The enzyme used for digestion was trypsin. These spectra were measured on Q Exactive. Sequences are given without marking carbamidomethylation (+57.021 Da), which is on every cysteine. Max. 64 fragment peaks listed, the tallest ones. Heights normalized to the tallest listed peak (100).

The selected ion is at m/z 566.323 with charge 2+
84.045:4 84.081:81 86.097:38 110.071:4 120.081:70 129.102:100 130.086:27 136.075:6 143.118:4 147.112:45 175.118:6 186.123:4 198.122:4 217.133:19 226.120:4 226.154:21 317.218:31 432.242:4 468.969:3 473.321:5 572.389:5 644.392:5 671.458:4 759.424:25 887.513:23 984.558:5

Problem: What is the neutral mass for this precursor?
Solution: 1130.631 Da, the result of (m/z minus 1.00728) times 2.

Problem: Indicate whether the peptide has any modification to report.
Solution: None to report.

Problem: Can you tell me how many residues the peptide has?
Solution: Residue count: 10.

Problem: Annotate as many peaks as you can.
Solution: 147.112 is y1 +K; 317.218 is y3 +GL; 432.242 is y4 +D; 644.392 is y6 +VL; 759.424 is y7 +D; 887.513 is y8 +K; 984.558 is y9 +P; 129.102 is y1-18; 130.086 is y1-17; 217.133 is a2; 226.154 is int PK; 84.081 is imm(K-17); 86.097 is imm(L/I); 120.081 is imm(F)

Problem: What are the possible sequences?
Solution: FPKDVLDGLK
ID confidence: confident, 99%
Competing matches: none

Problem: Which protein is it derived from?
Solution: Scol-GGT (A0A646QGC8), residues 521 to 530; the same sequence is also encoded elsewhere (other genes: 1).

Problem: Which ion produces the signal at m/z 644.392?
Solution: m/z 644.392 is labelled y6, which refers to the last 6 residues (VLDGLK), charge 1+.

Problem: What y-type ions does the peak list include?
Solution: y1, y3, y4, y6, y7, y8 and y9.